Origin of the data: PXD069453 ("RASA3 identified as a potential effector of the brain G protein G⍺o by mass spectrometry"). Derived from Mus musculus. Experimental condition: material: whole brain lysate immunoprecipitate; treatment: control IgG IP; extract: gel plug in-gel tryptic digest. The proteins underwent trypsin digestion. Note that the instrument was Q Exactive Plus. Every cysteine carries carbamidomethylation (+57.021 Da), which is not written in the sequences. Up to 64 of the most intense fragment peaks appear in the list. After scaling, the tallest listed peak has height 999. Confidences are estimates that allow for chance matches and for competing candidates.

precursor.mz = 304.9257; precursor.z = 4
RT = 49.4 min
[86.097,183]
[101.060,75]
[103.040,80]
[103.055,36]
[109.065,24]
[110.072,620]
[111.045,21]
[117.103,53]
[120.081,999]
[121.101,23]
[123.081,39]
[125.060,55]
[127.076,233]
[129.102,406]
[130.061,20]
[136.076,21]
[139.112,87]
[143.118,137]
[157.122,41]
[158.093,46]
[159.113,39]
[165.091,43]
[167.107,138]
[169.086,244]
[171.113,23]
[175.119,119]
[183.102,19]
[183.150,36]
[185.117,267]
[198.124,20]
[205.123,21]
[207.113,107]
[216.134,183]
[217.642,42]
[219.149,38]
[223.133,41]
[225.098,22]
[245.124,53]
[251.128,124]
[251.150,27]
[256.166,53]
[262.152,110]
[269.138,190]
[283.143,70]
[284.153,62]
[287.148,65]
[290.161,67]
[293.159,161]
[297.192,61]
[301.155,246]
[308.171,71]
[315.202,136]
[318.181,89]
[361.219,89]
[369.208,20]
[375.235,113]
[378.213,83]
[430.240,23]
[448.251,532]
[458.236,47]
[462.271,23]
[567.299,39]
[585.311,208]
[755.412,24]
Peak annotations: {"175.119": "y_1+", "262.152": "y_2+", "361.219": "y_3+", "448.251": "y_4+", "585.311": "y_5+", "293.159": "y_5++", "755.412": "y_7+", "378.213": "y_7++", "216.134": "b_2+", "315.202": "b_3+", "462.271": "b_4+", "158.093": "y_1-NH3+", "245.124": "y_2-NH3+", "430.240": "y_4-H2O+", "567.299": "y_5-H2O+", "284.153": "y_5-H2O++", "369.208": "y_7-H2O++", "198.124": "b_2-H2O+", "297.192": "b_3-H2O+", "143.118": "int. GL-CO", "171.113": "int. GL", "225.098": "int. HS", "251.150": "int. LH", "308.171": "int. GLH", "318.181": "int. FGL", "86.097": "L/I immonium", "110.072": "H immonium", "120.081": "F immonium"}
Likeliest peptide: SKVFGLHSVSR
How sure: 99%
Not ruled out: none
PTMs: none; Molecular formula: C54H89N17O15; Mass error: +1.1 ppm; Share of listed intensity explained: 56%; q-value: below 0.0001; From protein: Dihydropyrimidinase-related protein 1 (Crmp1, P97427); Residues: 486-496; Stretches of unproven order: S1-K2, G5-L6